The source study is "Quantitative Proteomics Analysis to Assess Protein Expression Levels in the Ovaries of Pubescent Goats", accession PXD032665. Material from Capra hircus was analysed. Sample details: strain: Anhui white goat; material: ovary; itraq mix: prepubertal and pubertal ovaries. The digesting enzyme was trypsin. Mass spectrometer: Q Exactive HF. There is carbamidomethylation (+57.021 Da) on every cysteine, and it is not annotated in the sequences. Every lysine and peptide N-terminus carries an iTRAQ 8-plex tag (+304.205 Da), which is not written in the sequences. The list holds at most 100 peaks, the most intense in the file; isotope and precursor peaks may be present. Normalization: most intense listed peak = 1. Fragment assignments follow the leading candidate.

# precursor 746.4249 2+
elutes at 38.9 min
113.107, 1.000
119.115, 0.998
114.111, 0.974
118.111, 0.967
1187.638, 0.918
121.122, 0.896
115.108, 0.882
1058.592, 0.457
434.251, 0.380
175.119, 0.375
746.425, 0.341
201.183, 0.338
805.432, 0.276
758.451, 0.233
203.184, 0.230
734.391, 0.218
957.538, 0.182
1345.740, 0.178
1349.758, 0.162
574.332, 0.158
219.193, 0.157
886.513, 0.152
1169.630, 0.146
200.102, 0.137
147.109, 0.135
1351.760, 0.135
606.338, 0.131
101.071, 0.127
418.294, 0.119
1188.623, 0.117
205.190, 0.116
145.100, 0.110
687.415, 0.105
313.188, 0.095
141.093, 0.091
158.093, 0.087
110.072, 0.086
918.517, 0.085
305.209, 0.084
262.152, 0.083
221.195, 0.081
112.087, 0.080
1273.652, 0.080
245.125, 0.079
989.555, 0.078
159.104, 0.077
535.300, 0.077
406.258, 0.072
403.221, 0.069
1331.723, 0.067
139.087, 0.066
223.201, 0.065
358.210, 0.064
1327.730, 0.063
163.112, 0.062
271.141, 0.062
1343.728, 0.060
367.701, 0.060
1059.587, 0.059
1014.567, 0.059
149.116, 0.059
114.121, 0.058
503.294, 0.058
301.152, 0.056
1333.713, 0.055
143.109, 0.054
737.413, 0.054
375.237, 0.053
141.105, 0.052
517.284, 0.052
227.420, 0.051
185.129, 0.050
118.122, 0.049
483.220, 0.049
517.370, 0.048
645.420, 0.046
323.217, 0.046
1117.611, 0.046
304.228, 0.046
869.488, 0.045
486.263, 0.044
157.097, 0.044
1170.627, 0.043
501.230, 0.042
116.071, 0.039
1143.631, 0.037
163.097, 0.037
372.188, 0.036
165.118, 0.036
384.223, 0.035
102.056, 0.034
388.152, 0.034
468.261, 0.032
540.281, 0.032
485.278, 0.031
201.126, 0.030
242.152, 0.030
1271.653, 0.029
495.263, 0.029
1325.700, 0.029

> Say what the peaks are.
101.071 is imm. Q, 102.056 is imm. E, 112.087 is imm. R-NH3, 113.107 is reporter, 114.111 is reporter, 114.121 is reporter, 115.108 is reporter, 118.111 is reporter, 118.122 is reporter, 119.115 is reporter, 121.122 is reporter, 158.093 is y1-NH3, 175.119 is y1, 245.125 is y2-NH3, 262.152 is y2, 271.141 is internal-AQA, 301.152 is internal-TAQ, 313.188 is internal-QAL, 358.210 is y3-NH3, 372.188 is internal-TAQA, 375.237 is y3, 384.223 is internal-AQAL, 406.258 is a1, 434.251 is b1, 485.278 is y4-H2O, 486.263 is y4-NH3, 503.294 is y4, 517.284 is b2-H2O, 535.300 is b2, 574.332 is y5, 606.338 is b3, 687.415 is y6, 734.391 is b4, 737.413 is precursor-H2O++, 746.425 is precursor++, 758.451 is y7, 805.432 is b5, 869.488 is y8-NH3, 886.513 is y8, 918.517 is b6, 957.538 is y9, 989.555 is b7, 1058.592 is y10, 1059.587 is y10 isotope, 1117.611 is b8

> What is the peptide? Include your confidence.
ETAQALAQLSR (very high)

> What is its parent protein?
Exostosin-2 (A0A8C2XWD5), residues 222 to 232 (not unique: other genes encoding it, 5).

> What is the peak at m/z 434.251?
m/z 434.251: b1, the first residue (E), charge 1+.